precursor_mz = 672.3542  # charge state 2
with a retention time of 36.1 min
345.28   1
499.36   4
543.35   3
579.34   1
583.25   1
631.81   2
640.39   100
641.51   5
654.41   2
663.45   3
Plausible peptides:
1) [+229.1629]-DQFNSM[+15.9949]K[+229.1629] (low)
Ions assigned: 663.45: p-H2O^2

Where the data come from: Digestion was done with trypsin. Spectra were acquired by CID fragmentation; the instrument was Orbitrap Fusion Lumos. Fragment tolerance: 0.5 m/z.